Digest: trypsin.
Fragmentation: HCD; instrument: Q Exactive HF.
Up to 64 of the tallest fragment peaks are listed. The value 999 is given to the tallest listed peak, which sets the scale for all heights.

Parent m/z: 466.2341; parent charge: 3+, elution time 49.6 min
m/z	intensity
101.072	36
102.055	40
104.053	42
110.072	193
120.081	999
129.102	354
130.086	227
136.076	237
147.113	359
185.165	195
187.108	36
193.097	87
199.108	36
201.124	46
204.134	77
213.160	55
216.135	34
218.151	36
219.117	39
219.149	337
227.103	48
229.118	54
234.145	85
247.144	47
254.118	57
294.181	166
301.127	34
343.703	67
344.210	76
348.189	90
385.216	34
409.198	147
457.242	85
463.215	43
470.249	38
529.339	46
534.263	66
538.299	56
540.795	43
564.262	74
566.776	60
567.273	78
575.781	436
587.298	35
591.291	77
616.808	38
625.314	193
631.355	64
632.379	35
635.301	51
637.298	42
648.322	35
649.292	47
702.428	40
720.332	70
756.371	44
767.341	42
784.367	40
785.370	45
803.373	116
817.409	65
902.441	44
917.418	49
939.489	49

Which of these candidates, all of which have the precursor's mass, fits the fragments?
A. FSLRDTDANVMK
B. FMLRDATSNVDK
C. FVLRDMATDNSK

C; FVLRDMATDNSK. Compare the matched b and y ions: 3 for A, 2 for B and 10 for C.

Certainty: 99%
Peak labels:
mz,ion
147.113,y1
234.145,y2
348.189,y3
463.215,y4
564.262,y5
635.301,y6
575.781,y10++
625.314,y11++
247.144,b2
631.355,b5
129.102,y1-H2O
130.086,y1-NH3
216.135,y2-H2O
566.776,y10-H2O++
567.273,y10-NH3++
219.149,a2
185.165,int. VL-CO
213.160,int. VL
104.053,M immonium
120.081,F immonium